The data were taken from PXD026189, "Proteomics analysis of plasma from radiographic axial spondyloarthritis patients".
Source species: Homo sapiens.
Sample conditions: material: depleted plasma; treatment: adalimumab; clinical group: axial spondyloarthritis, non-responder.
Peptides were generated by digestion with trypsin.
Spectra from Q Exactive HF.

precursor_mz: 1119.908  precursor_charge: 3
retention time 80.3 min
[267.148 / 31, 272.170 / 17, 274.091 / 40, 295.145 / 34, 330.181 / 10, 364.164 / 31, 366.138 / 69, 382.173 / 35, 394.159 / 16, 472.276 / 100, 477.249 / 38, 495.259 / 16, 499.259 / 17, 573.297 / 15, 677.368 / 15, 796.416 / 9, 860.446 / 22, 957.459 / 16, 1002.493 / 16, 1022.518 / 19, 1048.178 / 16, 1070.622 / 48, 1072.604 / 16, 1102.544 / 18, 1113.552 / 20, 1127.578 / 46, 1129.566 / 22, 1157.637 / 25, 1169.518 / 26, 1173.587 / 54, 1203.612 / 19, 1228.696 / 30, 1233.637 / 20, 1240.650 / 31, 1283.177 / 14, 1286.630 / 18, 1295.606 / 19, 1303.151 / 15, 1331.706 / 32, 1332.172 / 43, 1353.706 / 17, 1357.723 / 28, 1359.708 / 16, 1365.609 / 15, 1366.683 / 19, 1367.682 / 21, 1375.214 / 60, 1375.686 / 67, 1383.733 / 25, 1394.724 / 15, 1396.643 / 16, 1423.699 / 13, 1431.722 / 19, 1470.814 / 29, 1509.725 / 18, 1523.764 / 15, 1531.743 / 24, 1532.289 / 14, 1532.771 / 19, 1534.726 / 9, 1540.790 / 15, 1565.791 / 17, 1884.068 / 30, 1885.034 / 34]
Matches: unknown
Neutral mass: 3356.702 Da